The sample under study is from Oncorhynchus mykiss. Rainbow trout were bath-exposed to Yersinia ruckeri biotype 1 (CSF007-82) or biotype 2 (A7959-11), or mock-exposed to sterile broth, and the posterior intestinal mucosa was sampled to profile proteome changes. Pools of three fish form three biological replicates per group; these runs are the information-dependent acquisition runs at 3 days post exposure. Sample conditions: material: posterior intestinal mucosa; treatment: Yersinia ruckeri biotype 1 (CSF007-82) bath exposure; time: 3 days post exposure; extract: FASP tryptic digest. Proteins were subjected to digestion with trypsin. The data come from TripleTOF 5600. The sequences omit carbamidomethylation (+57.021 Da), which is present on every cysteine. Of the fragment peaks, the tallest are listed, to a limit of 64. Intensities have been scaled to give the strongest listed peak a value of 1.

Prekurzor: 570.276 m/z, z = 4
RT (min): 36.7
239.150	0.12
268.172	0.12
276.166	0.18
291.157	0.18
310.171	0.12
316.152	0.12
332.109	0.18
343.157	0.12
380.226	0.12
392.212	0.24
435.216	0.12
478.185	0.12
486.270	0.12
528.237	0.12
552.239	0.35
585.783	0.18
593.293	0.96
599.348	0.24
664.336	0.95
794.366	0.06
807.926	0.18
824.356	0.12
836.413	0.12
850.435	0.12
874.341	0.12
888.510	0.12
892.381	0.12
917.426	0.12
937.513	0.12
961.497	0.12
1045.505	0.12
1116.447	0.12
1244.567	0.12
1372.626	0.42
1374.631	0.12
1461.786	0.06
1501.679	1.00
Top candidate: KQAEAERDELSDELASNTSGK
Posterior probability: 90%
Theoretical neutral mass: 2277.0721 Da
Explained intensity: 53%
Bond coverage: 6 of 20
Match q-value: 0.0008
Stretches of unproven order: K1-L10, S11-D12, S16-N17, T18-K21
Peak identities:
| m/z | ion |
|---|---|
| 392.212 | y(4) |
| 593.293 | y(6) |
| 664.336 | y(7) |
| 585.783 | b(10)^2 |
| 1372.626 | b(12) |
| 1501.679 | b(13) |
| 239.150 | b(2)-H2O |
| 316.152 | int. LSD |
| 332.109 | int. SDE |